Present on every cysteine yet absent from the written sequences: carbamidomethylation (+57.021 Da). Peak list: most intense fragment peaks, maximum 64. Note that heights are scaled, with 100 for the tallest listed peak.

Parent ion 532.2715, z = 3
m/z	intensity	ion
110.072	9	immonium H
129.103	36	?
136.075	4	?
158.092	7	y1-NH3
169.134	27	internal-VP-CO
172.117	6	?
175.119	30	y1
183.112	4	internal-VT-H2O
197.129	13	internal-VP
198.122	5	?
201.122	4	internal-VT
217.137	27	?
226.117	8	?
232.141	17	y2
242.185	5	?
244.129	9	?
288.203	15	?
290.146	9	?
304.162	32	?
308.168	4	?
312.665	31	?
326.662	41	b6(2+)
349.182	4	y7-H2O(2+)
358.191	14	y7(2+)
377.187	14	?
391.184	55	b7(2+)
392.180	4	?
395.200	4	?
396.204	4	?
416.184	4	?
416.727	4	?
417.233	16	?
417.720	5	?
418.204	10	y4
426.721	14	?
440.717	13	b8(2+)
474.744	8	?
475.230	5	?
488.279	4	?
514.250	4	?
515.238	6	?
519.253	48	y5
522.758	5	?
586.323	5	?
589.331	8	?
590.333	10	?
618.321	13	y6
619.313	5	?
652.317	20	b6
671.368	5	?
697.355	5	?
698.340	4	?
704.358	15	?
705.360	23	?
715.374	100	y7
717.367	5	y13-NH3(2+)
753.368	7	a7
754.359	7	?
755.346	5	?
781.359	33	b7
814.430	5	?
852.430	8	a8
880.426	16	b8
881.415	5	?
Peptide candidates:
- SGDRVHEVPVTGEGR, 0.99
Calculated monoisotopic mass: 1593.7859 Da; Precursor mass error: +4.2 ppm; Cleavages seen: 8 of 14; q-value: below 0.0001; Measured neutral mass: 1593.793 Da

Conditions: Sample species: Streptomyces peucetius subsp. caesius. For digestion, trypsin was used. For these measurements the instrument was Q Exactive HF and fragmentation was done by HCD.